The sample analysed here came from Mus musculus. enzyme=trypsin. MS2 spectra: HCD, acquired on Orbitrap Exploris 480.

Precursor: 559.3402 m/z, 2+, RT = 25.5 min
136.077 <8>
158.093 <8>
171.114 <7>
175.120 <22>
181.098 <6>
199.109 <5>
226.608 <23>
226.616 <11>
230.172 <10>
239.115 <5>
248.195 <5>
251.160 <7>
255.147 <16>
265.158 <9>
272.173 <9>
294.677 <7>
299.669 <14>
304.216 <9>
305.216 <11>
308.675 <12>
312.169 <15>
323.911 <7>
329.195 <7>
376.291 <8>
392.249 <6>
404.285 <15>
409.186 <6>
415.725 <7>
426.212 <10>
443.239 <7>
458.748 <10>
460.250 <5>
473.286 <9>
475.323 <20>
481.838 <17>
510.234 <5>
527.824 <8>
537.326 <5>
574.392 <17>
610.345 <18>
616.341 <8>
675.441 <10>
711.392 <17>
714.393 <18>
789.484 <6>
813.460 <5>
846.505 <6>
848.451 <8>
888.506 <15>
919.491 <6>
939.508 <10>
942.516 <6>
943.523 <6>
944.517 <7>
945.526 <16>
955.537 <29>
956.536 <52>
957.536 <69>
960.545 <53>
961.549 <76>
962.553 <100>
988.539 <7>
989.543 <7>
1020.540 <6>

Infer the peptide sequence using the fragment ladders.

The neutral mass calculated from the precursor m/z 559.3402 and charge 2+ is 1116.666 Da.

The y ions, taken from the C-terminus, build up from water plus a proton (19.018):
y1 175.120: +156.102 = R
y2 272.173: +97.053 = P
y3 329.195: +57.022 = G
y4 443.239: +114.044 = N
y ion 714.393: +271.154 = a stretch that the mass alone does not identify
Beyond the last y ion, up to the whole peptide (MH+): 403.28 = V with the terminal +304.21

Here is the b series, read from the N-terminus and starting from a proton (1.007):
b1 404.285: +403.278 = V with the terminal +304.21
b2 475.323: +71.038 = A
b3 574.392: +99.069 = V
b4 675.441: +101.049 = T
b5 789.484: +114.043 = N
b6 846.505: +57.021 = G
Subtracting water and the last b ion from MH+: 253.16 = possibly P + R

The matched peptide is (tmtpro)-VAVTNGPR, calculated mass 1116.658 Da.

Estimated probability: 99%
Identified fragments: 175.120 = y1 | 272.173 = y2 | 329.195 = y3 | 443.239 = y4 | 714.393 = y7 | 404.285 = b1 | 475.323 = b2 | 574.392 = b3 | 675.441 = b4 | 789.484 = b5 | 846.505 = b6 | 158.093 = y1-NH3 | 255.147 = y2-NH3 | 312.169 = y3-NH3 | 426.212 = y4-NH3 | 376.291 = a1 | 305.216 = cleaved tag